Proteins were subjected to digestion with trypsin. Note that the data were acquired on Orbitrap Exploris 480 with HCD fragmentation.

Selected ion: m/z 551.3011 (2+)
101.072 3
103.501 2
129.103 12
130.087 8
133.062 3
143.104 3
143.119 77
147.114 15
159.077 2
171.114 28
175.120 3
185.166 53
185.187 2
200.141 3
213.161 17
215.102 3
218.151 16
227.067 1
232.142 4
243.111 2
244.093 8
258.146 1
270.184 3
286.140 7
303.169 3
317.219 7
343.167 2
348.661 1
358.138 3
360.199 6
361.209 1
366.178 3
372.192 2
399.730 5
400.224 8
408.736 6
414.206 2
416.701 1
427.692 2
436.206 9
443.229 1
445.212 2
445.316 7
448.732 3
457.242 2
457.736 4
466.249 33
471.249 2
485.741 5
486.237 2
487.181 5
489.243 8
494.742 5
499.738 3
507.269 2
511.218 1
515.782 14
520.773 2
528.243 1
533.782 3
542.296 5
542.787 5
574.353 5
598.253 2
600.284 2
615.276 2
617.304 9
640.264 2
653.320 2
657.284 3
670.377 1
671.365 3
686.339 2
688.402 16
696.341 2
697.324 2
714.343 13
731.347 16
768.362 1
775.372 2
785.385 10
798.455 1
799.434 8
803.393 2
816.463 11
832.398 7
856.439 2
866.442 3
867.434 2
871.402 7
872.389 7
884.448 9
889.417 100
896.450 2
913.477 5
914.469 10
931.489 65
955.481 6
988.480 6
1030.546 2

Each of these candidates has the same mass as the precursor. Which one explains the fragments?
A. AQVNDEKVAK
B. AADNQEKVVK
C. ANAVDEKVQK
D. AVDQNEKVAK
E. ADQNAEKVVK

AVDQNEKVAK, listed as D. Matched b and y ions per candidate: 12 for A, 4 for B, 4 for C, 20 for D and 4 for E.

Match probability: 99%
Assigned peaks:
ion	m/z
imm Q	101.07
y1-H2O	129.10
y1-NH3	130.09
a2	143.12
y1	147.11
b2	171.11
y2-H2O	200.14
int(VD)	215.10
y2	218.15
int(QN)	243.11
int(DQ)	244.09
a3	258.15
b3	286.14
y3	317.22
int(DQN)	358.14
int(NEK)	372.19
y7-H2O(2+)	399.73
y7-NH3(2+)	400.22
y7(2+)	408.74
b4	414.21
y4	445.32
y8-H2O(2+)	457.24
y8-NH3(2+)	457.74
y8(2+)	466.25
int(DQNE)	487.18
y9-NH3(2+)	507.27
b5-NH3	511.22
y9(2+)	515.78
b5	528.24
prec-H2O(2+)	542.30
prec-NH3(2+)	542.79
y5	574.35
b6-NH3	640.26
b6	657.28
y6-NH3	671.37
y6	688.40
b7-NH3	768.36
b7	785.39
y7-H2O	798.46
y7-NH3	799.43
y7	816.46
b8-H2O	866.44
b8-NH3	867.43
b8	884.45
y8-H2O	913.48
y8-NH3	914.47
y8	931.49
b9	955.48
y9	1030.55